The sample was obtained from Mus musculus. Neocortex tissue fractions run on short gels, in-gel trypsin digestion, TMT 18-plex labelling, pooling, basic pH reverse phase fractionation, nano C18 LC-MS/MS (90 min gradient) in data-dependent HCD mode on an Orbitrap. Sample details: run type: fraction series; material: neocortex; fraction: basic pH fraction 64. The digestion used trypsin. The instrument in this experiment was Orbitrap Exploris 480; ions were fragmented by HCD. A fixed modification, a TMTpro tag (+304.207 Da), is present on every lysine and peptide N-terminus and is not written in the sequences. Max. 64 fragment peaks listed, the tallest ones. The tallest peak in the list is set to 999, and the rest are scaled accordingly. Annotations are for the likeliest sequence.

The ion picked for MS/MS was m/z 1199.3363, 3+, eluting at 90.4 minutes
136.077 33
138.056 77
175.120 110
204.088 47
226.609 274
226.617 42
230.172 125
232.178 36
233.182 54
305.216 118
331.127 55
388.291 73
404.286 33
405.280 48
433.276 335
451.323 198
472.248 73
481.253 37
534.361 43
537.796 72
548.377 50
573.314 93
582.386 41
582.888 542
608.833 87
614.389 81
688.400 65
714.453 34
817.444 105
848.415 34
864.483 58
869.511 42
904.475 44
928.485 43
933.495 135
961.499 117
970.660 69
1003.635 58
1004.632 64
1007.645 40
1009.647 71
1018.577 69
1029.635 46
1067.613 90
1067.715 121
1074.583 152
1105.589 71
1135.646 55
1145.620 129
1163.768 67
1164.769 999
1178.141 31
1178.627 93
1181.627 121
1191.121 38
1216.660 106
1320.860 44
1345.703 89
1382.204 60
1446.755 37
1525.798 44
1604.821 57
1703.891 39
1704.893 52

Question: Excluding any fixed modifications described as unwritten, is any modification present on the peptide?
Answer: No, there is none to report.

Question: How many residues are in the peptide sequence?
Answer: 27 residues in total.

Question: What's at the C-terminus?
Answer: The residue is lysine (K).

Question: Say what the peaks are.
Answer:
451.323 y1
970.660 y3
1067.715 y4
534.361 y4++
1164.769 y5
582.888 y5++
1320.860 y7
433.276 b1
688.400 b4
817.444 b5
904.475 b6
961.499 b7
1074.583 b8
1145.620 b9
1216.660 b10
1345.703 b11
1446.755 b12
1604.821 b14
1703.891 b15
405.280 a1
331.127 SQD internal
714.453 PPSK internal
305.216 whole tag
1704.893 b15 iso1

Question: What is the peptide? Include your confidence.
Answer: QPSAESGLAAETSAVSQDLEGVPPSKK
ID confidence: 0.99

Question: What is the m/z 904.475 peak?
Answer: Assignment for m/z 904.475: b6, i.e. the first 6 residues (QPSAES), charge 1+.